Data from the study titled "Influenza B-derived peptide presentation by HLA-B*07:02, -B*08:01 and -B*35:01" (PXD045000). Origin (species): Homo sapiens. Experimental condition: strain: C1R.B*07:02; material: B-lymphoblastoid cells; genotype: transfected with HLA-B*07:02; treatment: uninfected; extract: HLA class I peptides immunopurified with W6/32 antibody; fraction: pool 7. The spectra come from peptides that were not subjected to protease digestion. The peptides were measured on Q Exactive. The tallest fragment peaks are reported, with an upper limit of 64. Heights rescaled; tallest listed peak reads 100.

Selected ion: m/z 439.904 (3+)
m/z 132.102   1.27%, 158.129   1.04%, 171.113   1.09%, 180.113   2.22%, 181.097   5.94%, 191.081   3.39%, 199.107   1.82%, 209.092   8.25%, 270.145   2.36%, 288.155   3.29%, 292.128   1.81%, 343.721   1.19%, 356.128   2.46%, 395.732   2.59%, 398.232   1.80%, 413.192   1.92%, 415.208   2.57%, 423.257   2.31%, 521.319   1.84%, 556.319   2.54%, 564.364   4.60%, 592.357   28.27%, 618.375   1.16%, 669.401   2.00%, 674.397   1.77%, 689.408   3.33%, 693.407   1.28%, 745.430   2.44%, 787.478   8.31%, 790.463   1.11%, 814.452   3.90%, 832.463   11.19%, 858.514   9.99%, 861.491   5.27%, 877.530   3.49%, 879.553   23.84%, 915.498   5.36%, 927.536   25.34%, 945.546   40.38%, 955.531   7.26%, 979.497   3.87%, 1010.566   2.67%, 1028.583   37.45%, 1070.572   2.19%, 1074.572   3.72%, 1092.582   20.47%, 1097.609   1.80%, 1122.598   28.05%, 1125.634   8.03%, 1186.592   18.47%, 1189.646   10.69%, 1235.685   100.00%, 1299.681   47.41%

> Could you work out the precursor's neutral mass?
That works out to 1316.690 Da: (m/z − 1.00728) × 3.

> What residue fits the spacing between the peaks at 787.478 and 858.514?
Spacing 71.036 -> alanine (A), residue mass 71.037.

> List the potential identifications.
QPM(+15.99)SATLRERL (high)

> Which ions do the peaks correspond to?
945.546 is y8, 1028.583 is y9-CH4SO, 1122.598 is b10-CH4SO, 927.536 is y8-H2O, 1092.582 is y9, 1186.592 is b10, 858.514 is y7, 787.478 is y6, 209.092 is b2-NH3, 1125.634 is y10-CH4SO, 1074.572 is y9-H2O, 556.319 is y4-NH3, 356.128 is b3-NH3, 669.401 is y5-NH3, 132.102 is y1, 343.721 is y5++

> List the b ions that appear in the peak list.
b10.

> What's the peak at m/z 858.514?
m/z 858.514 = y7; the last 7 residues (ATLRERL), charge 1+.

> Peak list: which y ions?
y1, y5, y6, y7, y8 and y9.